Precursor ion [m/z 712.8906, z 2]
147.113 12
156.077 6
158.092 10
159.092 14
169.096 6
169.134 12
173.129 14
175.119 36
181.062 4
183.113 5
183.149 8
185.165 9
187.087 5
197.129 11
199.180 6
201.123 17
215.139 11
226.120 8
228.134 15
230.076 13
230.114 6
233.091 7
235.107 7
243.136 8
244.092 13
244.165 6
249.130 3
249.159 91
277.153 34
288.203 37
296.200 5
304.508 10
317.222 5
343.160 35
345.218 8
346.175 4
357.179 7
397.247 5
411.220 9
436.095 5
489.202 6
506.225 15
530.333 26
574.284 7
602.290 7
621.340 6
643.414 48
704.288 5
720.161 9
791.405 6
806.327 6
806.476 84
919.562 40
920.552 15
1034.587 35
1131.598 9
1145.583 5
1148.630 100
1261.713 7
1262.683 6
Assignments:
ion	m/z
y1 +R	175.119
y2 +L	288.203
y4 +LE	530.333
y5 +I	643.414
y6 +Y	806.476
y7 +L	919.562
y8 +D	1034.587
y9 +N	1148.630
y10 +L	1261.713
b2 +YL	277.153
b4 +ND	506.225
y1-17	158.092
y9-17	1131.598
b4-17	489.202
a2	249.159
int(LE-28)	215.139
int(LN)	228.134
int(ND)	230.076
int(LE)	243.136
int(LND)	343.160
Proposed sequence: YLNDLYILELR, 99%
Elemental formula: C67H105N15O19
Precursor mass error: -3.1 ppm
Cleavages seen: 9 of 10
Species: Homo sapiens
Neutral mass: 1423.767 Da
Residues the ladder does not order: L8-E9

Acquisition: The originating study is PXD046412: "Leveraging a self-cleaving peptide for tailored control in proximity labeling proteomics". Taxonomy: Homo sapiens. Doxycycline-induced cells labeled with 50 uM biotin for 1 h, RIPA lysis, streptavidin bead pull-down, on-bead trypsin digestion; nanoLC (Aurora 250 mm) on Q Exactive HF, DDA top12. Sample conditions: material: cells; extract: streptavidin pull-down of biotinylated proteins. The digestion used trypsin. Run on Q Exactive HF. Processing: isotope clusters collapsed and converted to charge 1; other peaks left as measured.